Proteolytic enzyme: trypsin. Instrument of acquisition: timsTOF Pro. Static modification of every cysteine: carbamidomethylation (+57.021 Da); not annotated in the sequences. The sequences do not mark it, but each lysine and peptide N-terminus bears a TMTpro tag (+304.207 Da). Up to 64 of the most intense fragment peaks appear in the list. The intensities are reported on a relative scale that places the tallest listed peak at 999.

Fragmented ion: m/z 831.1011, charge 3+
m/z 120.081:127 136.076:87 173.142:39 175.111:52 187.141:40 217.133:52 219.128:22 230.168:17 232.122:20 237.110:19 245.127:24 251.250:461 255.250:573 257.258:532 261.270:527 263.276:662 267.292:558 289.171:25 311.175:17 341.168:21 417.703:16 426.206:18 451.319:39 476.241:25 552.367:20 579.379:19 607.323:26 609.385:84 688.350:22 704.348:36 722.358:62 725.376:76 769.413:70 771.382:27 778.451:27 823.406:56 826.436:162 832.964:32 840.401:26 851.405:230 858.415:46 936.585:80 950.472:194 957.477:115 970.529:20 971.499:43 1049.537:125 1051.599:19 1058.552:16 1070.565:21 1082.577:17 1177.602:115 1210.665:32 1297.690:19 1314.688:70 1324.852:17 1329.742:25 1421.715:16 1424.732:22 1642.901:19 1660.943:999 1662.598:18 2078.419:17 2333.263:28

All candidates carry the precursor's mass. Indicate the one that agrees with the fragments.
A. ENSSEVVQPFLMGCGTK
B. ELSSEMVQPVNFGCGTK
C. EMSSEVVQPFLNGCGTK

Option A.

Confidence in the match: 99%
What each peak is:
ion	m/z
Imm-F	120.081
y1+	451.319
y2+	552.367
y3+	609.385
b4-H2O+	704.348
b4+	722.358
y4+	769.413
a5+	823.406
y5+	826.436
b5+	851.405
b6+	950.472
y6+	957.477
b7+	1049.537
y7+	1070.565
b8+	1177.602
y9+	1314.688
b10+	1421.715
y10-H2O+	1424.732